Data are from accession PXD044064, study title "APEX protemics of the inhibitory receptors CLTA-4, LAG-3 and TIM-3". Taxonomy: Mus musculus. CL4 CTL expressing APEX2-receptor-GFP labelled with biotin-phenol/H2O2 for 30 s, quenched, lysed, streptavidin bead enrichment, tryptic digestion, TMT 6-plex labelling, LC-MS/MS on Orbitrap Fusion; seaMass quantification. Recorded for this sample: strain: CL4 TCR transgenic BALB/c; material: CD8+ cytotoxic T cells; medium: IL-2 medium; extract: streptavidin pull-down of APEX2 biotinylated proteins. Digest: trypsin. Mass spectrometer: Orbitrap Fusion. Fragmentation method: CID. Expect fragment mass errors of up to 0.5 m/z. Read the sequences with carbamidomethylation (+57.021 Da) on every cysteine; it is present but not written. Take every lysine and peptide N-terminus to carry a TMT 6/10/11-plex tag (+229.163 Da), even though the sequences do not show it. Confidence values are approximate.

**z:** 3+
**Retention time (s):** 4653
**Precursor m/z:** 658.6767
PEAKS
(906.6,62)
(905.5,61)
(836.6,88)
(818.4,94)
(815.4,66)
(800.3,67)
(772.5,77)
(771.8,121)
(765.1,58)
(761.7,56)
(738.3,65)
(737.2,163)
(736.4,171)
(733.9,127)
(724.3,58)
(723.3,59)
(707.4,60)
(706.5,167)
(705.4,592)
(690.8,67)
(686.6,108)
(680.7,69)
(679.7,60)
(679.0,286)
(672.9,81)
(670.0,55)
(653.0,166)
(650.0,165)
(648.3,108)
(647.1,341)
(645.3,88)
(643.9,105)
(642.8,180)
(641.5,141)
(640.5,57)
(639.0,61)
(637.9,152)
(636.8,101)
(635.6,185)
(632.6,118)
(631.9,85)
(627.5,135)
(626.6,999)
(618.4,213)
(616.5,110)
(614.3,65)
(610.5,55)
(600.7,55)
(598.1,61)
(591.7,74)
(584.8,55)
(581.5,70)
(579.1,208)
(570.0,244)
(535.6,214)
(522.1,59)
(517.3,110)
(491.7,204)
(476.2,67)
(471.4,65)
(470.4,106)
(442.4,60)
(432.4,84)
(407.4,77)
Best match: QIS[+27.9949]NLQQSISDAEQR (fair)
Observed mass: 1973.008 Da
Identified fragments: 432.4 [y3]; 618.4 [y5]; 705.4 [y6]; 818.4 [y7]; 905.5 [y8]; 517.3 [y9²⁺]; 637.9 [y11²⁺]; 535.6 [b7²⁺]; 579.1 [b8²⁺]; 635.6 [b9²⁺]; 679.0 [b10²⁺]; 736.4 [b11²⁺]; 836.6 [b13²⁺]; 626.6 [b9-H2O²⁺]; 653.0 [p-H2O³⁺]; 706.5 [y6+i]